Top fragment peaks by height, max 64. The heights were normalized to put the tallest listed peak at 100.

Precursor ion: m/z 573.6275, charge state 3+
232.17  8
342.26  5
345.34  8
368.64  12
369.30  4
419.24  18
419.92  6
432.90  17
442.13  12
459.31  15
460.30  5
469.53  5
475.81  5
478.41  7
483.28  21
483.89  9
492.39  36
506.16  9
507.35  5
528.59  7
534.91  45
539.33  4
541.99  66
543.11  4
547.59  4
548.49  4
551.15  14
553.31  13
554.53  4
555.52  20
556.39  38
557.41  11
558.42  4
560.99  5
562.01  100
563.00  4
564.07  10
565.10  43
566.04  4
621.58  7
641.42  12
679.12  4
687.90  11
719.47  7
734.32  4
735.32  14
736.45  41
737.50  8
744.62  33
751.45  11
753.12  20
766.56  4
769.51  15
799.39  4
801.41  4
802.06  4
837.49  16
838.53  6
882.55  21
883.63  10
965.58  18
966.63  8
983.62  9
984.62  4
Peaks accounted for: 232.17 is y2, 345.34 is y3, 419.24 is y7 2+, 432.90 is b9-H2O 2+, 442.13 is b9 2+, 459.31 is y4, 460.30 is y4 isotope, 475.81 is y8 2+, 483.28 is b10-H2O 2+ or b5-NH3, 492.39 is b10 2+, 553.31 is b6-H2O, 556.39 is y5-NH3, 557.41 is y5-NH3 isotope, 565.10 is b11-H2O 2+, 687.90 is b13 2+, 719.47 is y6-NH3, 736.45 is y6, 737.50 is y6 isotope, 744.62 is b14 2+, 751.45 is b8-H2O, 753.12 is y14-H2O 2+, 769.51 is b8, 837.49 is y7, 838.53 is y7 isotope, 882.55 is b9, 883.63 is b9 isotope, 965.58 is b10-H2O, 966.63 is b10-H2O isotope, 983.62 is b10, 984.62 is b10 isotope
Match: VPSESAPTLTYNNIGR, probability 90%
Modifications: none; Chemical formula: C74H119N21O26; Monoisotopic mass: 1717.8635 Da; Matched intensity: 54%; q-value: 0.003; Residues whose order the peaks leave open: V1-T8, Y11-N12, G15-R16

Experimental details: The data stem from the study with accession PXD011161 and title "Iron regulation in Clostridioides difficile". Taxon: Clostridioides difficile 050-P50-2011. The study examines how Clostridioides difficile adapts to iron limitation and what role the ferric uptake regulator Fur plays, using transcriptomics, proteomics and metabolomics. Wild type and a fur mutant were grown in minimal medium with low (0.2 µM) or high (15 µM) iron and harvested in exponential phase. The sample: material: cells (cytoplasmic proteome); genotype: wild type; treatment: low iron; dose: 0.2 µM iron; time: exponential growth phase; medium: Clostridium difficile minimal medium (CDMM). Digestion: trypsin. Instrument and fragmentation method: LTQ Orbitrap Elite, CID. Fragments were measured at unit resolution, so match them within 0.5 m/z.